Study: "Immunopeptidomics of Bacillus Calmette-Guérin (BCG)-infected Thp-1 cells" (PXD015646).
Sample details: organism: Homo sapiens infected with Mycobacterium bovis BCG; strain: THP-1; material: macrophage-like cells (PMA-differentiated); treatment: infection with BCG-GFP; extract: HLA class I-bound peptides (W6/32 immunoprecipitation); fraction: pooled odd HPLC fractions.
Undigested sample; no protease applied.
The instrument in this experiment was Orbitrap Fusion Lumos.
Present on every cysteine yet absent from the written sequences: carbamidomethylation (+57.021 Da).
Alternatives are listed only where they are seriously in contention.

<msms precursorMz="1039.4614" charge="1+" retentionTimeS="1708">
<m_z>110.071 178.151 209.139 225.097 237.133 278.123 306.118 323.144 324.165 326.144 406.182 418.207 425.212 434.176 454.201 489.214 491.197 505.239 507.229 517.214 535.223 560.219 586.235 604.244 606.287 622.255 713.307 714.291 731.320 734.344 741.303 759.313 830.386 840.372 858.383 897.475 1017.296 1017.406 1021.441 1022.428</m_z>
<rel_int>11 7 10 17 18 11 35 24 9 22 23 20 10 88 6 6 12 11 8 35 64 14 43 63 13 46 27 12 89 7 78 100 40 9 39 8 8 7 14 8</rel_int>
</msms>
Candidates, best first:
1. [Gln->pyro-Glu]-QGHQTSHVY (99%)
PTMs: cyclisation to pyroglutamate on the N-terminus | Elemental formula: C45H62N14O15 | Calculated monoisotopic mass: 1038.4519 Da | Precursor error: +2.1 ppm | Intensity explained: 87% | Cleavages seen: 6 of 8
Ions assigned: 759.313 is b_7, 731.320 is a_7, 434.176 is b_4, 741.303 is b_7-H2O, 535.223 is b_5, 604.244 is b_6-H2O, 622.255 is b_6, 830.386 is a_8, 858.383 is b_8, 306.118 is b_3, 517.214 is b_5-H2O, 323.144 is internal GHQ, 406.182 is a_4, 326.144 is internal TSH, 418.207 is y_3, 237.133 is internal HV, 225.097 is internal SH, 1021.441 is prec-H2O, 606.287 is y_5, 505.239 is y_4, 110.071 is imm. H, 278.123 is a_3, 209.139 is internal HV-CO, 425.212 is internal TSHV, 324.165 is internal SHV, 840.372 is b_8-H2O, 1022.428 is prec-NH3, 507.229 is a_5, 734.344 is y_6, 454.201 is internal HQTS